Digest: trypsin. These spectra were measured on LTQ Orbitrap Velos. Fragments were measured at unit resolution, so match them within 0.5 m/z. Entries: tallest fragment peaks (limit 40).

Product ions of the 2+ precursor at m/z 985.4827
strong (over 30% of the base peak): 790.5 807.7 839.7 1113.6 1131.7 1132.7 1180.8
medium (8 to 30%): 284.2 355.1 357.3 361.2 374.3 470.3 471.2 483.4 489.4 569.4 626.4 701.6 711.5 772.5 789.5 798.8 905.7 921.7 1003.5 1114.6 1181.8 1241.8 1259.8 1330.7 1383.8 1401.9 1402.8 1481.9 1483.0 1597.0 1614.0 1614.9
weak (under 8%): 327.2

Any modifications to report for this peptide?
Nope.

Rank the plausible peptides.
IKDPDAAKPEDWDDRAK
Estimated probability: 0.98
Not ruled out: none found

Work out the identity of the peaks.
374.3 (y3), 489.4 (y4), 790.5 (y6), 905.7 (y7), 1131.7 (y9), 1259.8 (y10), 1330.7 (y11), 1401.9 (y12), 701.6 (y12^2+), 1614.0 (y14), 807.7 (y14^2+), 357.3 (b3), 569.4 (b5), 711.5 (b7), 839.7 (b8), 1180.8 (b11), 1481.9 (b13), 1597.0 (b14), 772.5 (y6-H2O), 1241.8 (y10-H2O), 1383.8 (y12-H2O), 1132.7 (y9 13C), 1181.8 (b11 13C), 1402.8 (y12 13C), 1483.0 (b13 13C), 1614.9 (y14 13C)